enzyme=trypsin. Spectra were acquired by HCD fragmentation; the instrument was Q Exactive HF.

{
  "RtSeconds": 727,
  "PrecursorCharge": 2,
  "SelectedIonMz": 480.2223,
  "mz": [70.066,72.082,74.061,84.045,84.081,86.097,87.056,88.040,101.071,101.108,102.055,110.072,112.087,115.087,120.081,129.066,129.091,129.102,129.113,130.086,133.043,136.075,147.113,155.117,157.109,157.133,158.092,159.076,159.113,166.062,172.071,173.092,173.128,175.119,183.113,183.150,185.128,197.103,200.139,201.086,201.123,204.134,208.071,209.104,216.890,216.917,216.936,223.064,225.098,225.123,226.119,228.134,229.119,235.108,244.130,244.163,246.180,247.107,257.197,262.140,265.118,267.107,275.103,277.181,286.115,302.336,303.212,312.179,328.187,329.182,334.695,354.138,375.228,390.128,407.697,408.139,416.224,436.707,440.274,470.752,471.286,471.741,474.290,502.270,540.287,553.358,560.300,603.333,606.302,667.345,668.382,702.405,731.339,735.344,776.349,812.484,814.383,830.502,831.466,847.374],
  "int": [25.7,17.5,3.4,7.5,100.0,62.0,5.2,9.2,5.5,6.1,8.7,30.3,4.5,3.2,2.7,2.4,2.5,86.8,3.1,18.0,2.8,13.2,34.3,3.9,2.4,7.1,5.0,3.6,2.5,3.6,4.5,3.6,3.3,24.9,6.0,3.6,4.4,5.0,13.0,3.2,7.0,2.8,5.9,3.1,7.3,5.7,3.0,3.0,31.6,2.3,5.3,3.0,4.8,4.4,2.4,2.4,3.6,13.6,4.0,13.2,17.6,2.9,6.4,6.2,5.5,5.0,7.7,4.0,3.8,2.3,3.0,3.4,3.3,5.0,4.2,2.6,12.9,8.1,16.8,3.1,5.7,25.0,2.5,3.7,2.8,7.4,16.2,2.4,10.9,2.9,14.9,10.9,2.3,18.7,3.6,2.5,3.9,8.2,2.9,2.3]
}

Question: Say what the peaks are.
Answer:
86.10,imm L/I
225.10,b2
110.07,imm H
175.12,y1
735.34,y6
606.30,y5
102.06,imm E
436.71,y7^2
84.05,imm E-18
158.09,y1-17
197.10,a2
112.09,imm R-17
354.14,b3
129.11,imm R
133.04,imm C(cam)
157.11,y1-18

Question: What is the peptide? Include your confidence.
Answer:
1) SHEC[+57.0215]ASLR: 99%

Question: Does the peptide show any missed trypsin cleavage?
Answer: The peptide contains none.

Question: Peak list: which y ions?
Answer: y1, y5, y6 and y7.